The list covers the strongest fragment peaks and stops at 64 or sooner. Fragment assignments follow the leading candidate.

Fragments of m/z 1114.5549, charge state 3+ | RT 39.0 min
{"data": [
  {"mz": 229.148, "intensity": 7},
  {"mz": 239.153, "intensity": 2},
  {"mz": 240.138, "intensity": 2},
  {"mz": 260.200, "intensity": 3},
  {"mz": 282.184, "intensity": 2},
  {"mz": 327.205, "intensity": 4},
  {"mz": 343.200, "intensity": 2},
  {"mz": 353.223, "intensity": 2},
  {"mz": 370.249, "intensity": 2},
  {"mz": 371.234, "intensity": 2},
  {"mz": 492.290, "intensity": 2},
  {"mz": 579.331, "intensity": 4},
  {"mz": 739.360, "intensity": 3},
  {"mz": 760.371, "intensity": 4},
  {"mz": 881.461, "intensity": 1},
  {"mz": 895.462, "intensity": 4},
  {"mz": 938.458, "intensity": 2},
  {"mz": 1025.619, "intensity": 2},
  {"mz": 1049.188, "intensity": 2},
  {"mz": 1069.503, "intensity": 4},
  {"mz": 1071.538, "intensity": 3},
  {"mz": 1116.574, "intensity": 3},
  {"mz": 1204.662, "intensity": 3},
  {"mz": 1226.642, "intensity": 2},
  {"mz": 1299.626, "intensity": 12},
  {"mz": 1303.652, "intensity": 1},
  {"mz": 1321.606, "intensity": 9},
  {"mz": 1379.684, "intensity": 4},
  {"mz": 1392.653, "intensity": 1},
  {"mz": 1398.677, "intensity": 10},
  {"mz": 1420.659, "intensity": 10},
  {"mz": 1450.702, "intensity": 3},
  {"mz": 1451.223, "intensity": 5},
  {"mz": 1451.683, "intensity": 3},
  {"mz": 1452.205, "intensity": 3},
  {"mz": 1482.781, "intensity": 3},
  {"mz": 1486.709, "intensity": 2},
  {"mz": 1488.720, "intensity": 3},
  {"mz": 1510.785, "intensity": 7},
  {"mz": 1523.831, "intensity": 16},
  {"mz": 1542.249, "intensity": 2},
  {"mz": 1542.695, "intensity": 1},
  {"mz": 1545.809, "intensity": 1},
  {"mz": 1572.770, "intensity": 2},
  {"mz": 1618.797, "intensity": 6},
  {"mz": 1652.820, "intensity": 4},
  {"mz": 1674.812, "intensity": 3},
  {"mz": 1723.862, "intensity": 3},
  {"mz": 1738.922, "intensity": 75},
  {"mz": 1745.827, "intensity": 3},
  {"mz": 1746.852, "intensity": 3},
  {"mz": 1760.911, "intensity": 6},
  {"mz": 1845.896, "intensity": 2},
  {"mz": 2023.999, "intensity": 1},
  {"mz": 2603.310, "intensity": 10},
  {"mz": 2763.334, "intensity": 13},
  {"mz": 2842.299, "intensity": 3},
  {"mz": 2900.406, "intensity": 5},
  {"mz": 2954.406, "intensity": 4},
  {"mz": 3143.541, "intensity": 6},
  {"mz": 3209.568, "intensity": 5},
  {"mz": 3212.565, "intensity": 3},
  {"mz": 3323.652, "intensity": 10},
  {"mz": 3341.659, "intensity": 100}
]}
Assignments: no assignments
Proposed sequence: unknown
Neutral mass: 3340.643 Da

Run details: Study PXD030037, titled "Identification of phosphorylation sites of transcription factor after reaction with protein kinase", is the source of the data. The sample derives from Malus domestica. The study asks whether the apple kinase MdMPK4 phosphorylates the transcription factor MdERF17, which contributes to chlorophyll degradation in fruit peel. An in vitro kinase assay was run and the reaction product was analysed by LC-MS/MS to map phosphorylation sites. Experimental condition: extract: in-gel chymotrypsin digest. Digestion was done with chymotrypsin. Run on Q Exactive.